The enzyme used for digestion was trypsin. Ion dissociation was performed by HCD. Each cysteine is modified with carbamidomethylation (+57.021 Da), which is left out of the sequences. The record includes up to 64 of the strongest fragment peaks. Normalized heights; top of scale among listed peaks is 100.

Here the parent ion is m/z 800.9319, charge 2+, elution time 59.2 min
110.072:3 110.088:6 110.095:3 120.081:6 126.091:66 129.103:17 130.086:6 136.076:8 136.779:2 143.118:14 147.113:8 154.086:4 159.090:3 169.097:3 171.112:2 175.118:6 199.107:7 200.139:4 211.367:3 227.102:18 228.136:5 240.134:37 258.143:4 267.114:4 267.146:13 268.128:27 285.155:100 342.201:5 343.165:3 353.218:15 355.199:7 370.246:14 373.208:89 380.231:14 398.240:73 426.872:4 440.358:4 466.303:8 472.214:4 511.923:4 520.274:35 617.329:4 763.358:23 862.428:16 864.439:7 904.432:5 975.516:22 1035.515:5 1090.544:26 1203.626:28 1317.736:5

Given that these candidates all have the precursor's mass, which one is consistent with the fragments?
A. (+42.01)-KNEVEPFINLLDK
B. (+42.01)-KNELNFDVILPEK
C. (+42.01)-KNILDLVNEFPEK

C: (+42.01)-KNILDLVNEFPEK. How many b and y ions match? 3 for A, 4 for B and 11 for C.

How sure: 0.95
Assigned peaks: 285.155 b2; 373.208 y3; 398.240 b3; 520.274 y4; 1203.626 y10; 268.128 b2-17; 1090.544 y9; 763.358 y6; 975.516 y8; 227.102 internal-PE; 129.103 y1-18; 862.428 y7; 370.246 a3; 143.118 a1; 380.231 b3-18; 267.146 b2-18; 147.113 y1; 199.107 internal-PE-28; 355.199 y3-18; 130.086 y1-17; 120.081 imm F; 342.201 internal-ILD; 228.136 internal-NI; 200.139 internal-NI-28; 258.143 y2-18; 171.112 b1